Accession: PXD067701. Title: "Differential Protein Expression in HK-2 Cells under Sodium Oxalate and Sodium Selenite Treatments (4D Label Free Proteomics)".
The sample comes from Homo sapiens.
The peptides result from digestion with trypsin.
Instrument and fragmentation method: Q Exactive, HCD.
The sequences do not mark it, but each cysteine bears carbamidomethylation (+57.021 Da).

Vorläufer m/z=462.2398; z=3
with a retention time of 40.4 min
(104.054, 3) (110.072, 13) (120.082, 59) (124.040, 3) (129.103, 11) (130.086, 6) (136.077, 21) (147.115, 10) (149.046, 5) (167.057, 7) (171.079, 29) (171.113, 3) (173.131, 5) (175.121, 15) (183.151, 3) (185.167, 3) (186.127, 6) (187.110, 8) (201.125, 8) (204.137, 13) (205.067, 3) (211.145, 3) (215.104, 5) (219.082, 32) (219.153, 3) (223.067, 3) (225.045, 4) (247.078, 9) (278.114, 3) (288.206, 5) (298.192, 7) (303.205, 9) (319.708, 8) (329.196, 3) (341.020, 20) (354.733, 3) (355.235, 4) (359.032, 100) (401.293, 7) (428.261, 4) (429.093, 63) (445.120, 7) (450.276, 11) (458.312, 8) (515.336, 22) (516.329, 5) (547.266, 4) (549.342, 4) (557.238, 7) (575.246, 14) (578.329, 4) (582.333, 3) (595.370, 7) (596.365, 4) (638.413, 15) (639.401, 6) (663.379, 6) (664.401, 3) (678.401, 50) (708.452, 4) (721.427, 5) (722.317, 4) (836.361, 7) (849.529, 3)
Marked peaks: 120.082 imm(F), 129.103 y1-H2O, 130.086 y1-NH3, 147.115 y1, 186.127 y2-H2O, 187.110 y2-NH3, 204.137 y2, 303.205 y3, 450.276 y4, 549.342 y5, 557.238 b5-H2O, 575.246 b5, 722.317 b6, 836.361 b7
Putative peptide: DRDSTFNVFVGK, near certain, 99%
Matched intensity: 23%; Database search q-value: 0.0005; From protein: Peptidyl-prolyl cis-trans isomerase FKBP9 (FKBP9, O95302); Taxon: Homo sapiens; Precursor neutral mass: 1383.698 Da; Specificity: one end was not made by the enzyme; Stretches of unproven order: D1-T5